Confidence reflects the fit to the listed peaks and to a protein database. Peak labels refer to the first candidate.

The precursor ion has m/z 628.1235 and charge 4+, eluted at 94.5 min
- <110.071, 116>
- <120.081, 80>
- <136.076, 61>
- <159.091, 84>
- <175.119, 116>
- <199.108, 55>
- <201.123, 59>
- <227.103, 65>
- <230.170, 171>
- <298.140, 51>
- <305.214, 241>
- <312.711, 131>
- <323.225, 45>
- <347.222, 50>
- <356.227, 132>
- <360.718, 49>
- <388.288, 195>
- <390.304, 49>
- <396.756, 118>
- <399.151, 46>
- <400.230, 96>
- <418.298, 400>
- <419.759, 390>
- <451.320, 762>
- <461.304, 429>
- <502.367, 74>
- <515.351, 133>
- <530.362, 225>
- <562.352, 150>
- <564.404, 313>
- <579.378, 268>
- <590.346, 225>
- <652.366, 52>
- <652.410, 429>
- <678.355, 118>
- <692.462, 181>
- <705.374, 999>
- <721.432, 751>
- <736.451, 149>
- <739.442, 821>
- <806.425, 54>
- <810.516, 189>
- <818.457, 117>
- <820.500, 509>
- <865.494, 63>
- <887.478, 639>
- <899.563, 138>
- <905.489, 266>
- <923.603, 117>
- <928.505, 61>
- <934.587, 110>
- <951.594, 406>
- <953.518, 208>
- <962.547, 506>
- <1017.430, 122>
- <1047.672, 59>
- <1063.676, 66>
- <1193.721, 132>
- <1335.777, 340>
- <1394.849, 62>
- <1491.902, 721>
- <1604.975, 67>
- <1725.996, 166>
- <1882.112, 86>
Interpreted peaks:
305.214 tag ion
399.151 PEGD internal
451.320 y1+
562.352 a3+
564.404 y2+
590.346 b3+
705.374 b4+
736.451 y4+
818.457 b5+
865.494 y5+
887.478 b6-H2O+
905.489 b6+
928.505 PK(+304.21)PEGD internal
962.547 y6+
1394.849 y7+
1491.902 y8+
1604.975 y9+
Likeliest peptide: (+304.21)-GDLDISIPK(+304.21)PEGDLK(+304.21)
ID confidence: 99%
Could also be: none close
Formula: C94[13C]21H192N20[15N]6O34 | Calculated mass: 2508.4621 Da | Error: +1.1 ppm | Bond coverage: 11 of 14 | Organism: Mus musculus | Order taken from the database: G1-L3, G12-D13
Further peaks fit a co-eluting peptide: (+304.21)-LPHSVLLEIQK(+304.21), charge 3, m/z 629.06; its peaks: b2+ 515.351, y2+ 579.378, b3+ 652.410, y3+ 692.462, b4+ 739.442, y5+ 934.587, b6+ 951.594, y6+ 1047.672, b8+ 1193.721

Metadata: Material from Mus musculus was analysed. The sample: material: chondrocytes; extract: total protein (unenriched); fraction: 05. The protease here was trypsin. Tandem mass spectra were obtained on Orbitrap Fusion Lumos.